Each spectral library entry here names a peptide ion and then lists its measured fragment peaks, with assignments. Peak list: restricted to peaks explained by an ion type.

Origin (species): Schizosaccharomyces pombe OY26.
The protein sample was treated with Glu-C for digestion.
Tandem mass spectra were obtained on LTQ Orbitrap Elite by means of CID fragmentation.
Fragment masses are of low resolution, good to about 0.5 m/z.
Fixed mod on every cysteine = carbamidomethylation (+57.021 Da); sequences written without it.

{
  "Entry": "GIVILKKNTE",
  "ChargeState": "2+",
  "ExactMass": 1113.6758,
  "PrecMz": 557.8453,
  "MZ": [171.07, 270.12, 355.26, 366.65, 383.27, 423.31, 472.97, 484.52, 491.27, 496.41, 601.30, 602.29, 619.35, 732.43, 733.42, 752.49, 845.55, 846.57, 944.65, 945.82],
  "intensity": [13, 46, 9, 8, 19, 33, 100, 21, 27, 8, 7, 8, 55, 83, 28, 9, 37, 18, 16, 7],
  "annotation": ["b2", "b3", "a4", "y6++", "b4", "y7++", "y8++", "b9++", "y4", "b5", "y5-H2O", "y5-NH3", "y5", "y6", "y6 isotope", "b7", "y7", "y7 isotope", "y8", "y8 isotope"]
}
Match probability: 99%

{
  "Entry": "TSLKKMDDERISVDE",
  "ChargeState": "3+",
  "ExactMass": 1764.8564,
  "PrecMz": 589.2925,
  "MZ": [263.03, 402.81, 540.69, 703.16, 733.07, 743.88, 752.69, 789.62, 801.06, 810.38, 919.53],
  "intensity": [14, 5, 77, 23, 10, 20, 70, 16, 10, 100, 6],
  "annotation": ["y2", "b7++", "b14+++", "b12++", "y12++", "b13-NH3++ or b13-H2O++", "b13++", "y13++", "b14-H2O++", "b14++", "b8"]
}
Match probability: 99%

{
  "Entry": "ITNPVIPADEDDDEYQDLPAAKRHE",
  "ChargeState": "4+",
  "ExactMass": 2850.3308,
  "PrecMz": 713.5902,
  "MZ": [525.20, 582.94, 620.35, 621.39, 622.38, 638.30, 639.35, 682.90, 738.96, 776.57, 786.52, 842.05, 1107.38],
  "intensity": [4, 2, 4, 6, 2, 10, 4, 2, 100, 14, 4, 9, 3],
  "annotation": ["b5", "y10++", "b6-H2O", "b6-NH3", "b6-NH3 isotope", "b6", "b6 isotope", "y17+++", "y19+++", "y20+++", "y13++", "y22+++", "y19++"]
}
Match probability: 99%